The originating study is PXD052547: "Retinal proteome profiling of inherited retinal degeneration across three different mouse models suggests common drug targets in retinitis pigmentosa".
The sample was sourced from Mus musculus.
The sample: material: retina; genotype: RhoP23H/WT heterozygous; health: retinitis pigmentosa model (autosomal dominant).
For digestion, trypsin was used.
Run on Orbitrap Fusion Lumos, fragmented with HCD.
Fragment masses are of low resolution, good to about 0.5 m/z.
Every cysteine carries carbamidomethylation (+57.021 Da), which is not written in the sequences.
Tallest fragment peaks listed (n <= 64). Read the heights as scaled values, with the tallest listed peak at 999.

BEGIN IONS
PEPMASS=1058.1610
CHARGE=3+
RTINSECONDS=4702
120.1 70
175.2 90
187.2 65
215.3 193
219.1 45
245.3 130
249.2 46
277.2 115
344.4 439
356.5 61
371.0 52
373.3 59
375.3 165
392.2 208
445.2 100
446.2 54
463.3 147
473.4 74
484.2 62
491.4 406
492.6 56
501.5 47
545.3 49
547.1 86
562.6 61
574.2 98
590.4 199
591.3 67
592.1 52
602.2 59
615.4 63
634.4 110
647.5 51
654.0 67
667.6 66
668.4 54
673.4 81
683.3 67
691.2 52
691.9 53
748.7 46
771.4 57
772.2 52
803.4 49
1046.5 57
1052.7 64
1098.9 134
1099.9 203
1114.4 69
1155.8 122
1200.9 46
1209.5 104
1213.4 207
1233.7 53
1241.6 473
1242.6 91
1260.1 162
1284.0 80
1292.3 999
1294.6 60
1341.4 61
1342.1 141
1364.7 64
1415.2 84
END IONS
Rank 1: VDEFVTGN[Deamidated]LSFDQINQAFDLM[Oxidation]HSGDSIR
Assignment confidence: 0.50
Lower-ranked matches: VDEFVTGNLSFDQ[Deamidated]INQAFDLM[Oxidation]HSGDSIR - 0.15; VDEFVTGNLSFDQIN[Deamidated]QAFDLM[Oxidation]HSGDSIR - 0.15; VDEFVTGNLSFDQINQ[Deamidated]AFDLM[Oxidation]HSGDSIR - 0.10
Taxon: Mus musculus; Observed mass: 3171.461 Da
Fragment annotation (top candidate):
| m/z | ion |
|---|---|
| 1292.3 | y23²⁺ |
| 1241.6 | y22²⁺ |
| 344.4 | b3 |
| 491.4 | b4 |
| 1213.4 | y21²⁺ |
| 590.4 | b5 |
| 215.3 | b2 |
| 375.3 | y3 |
| 463.3 | a4 |
| 1342.1 | b24²⁺ or y24²⁺ |
| 1098.9 | y19²⁺ |
| 1155.8 | y20²⁺ |
| 634.4 | y6 |
| 574.2 | y15³⁺ or y10²⁺ |
| 175.2 | y1 |
| 547.1 | y5 |
| 1415.2 | y25²⁺ |
| 673.4 | b6-H2O |
| 120.1 | immonium F |
| 591.3 | b5+i |
| 187.2 | a2 |
| 1364.7 | y12 |
| 771.4 | y7 |
| 492.6 | b4+i |
| 647.5 | y11²⁺ |